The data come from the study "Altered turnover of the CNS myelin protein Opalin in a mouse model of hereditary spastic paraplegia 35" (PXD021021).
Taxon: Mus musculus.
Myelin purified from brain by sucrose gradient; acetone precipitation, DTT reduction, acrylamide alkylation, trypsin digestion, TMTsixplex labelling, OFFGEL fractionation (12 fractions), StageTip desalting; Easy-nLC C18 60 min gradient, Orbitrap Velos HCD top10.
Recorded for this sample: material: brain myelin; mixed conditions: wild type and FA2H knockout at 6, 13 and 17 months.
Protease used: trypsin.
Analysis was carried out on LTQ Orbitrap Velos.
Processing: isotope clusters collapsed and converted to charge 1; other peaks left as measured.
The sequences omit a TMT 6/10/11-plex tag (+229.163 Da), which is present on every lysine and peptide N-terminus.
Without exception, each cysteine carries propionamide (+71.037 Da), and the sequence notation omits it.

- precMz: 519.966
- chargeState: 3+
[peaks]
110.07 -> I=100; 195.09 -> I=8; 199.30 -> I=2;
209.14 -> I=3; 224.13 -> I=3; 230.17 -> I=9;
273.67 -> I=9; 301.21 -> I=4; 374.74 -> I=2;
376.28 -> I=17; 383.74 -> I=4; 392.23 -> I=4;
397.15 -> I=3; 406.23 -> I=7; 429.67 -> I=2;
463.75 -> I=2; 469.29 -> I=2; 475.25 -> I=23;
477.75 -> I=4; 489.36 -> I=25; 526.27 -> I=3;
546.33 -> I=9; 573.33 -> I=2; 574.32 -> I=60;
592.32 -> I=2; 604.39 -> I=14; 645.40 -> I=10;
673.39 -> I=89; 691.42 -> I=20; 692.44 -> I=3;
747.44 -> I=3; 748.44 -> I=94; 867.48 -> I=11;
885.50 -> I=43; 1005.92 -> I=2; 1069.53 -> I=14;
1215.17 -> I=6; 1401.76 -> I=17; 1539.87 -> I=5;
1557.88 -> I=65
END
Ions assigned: 376.28 -> y1 +K, 489.36 -> y2 +L, 604.39 -> y3 +D, 691.42 -> y4 +S, 748.44 -> y5 +G, 885.50 -> y6 +H, 301.21 -> b1 +A, 475.25 -> b2 +C, 574.32 -> b3 +V, 673.39 -> b4 +V, 867.48 -> b6 +HG, 477.75 -> b7^2+ +S, 1069.53 -> b8 +D, 526.27 -> b8-18^2+, 546.33 -> a3, 645.40 -> a4, 1557.88 -> precursor, 195.09 -> HG internal, 397.15 -> HGSD internal, 110.07 -> immonium H, 230.17 -> cleaved tag
Candidates, best first: {"ACVVHGSDLK": "99%"}
Mods: only the fixed ones
Matched intensity: 89%
Bond coverage: 9 of 9
Observed mass: 1556.876 Da
Order taken from the database: none